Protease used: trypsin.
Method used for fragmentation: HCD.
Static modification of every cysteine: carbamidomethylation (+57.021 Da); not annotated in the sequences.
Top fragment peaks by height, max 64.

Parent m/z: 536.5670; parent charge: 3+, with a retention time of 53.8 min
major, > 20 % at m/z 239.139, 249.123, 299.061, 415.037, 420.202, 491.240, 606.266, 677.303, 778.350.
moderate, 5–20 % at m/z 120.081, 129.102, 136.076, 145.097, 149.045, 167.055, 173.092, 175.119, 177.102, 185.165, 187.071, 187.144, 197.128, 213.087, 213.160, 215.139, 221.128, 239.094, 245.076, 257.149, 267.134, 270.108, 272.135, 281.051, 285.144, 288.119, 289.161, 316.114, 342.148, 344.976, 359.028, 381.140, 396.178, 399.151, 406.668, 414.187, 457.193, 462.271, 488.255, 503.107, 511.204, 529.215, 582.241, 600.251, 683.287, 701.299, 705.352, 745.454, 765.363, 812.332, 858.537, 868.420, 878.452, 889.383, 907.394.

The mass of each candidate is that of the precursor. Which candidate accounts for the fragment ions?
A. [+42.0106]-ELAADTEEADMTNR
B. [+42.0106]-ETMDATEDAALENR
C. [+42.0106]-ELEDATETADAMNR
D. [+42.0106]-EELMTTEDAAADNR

C, namely [+42.0106]-ELEDATETADAMNR. The b and y ion matches total 3 for A, 2 for B, 13 for C and 3 for D.

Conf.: 0.99
Annotation: 606.266 y5; 491.240 y4; 677.303 y6; 778.350 y7; 420.202 y3; 267.134 b2-H2O; 529.215 b4; 683.287 b6-H2O; 257.149 a2; 600.251 b5; 414.187 b3; 285.144 b2; 889.383 y8-H2O; 289.161 y2; 175.119 y1; 173.092 AT internal; 145.097 AT-CO internal; 288.119 DAT internal; 511.204 b4-H2O; 187.071 DA internal; 396.178 b3-H2O; 701.299 b6; 270.108 DAT-H2O internal; 272.135 y2-NH3; 812.332 b7-H2O; 907.394 y8; 316.114 EDA internal; 582.241 b5-H2O; 245.076 ED internal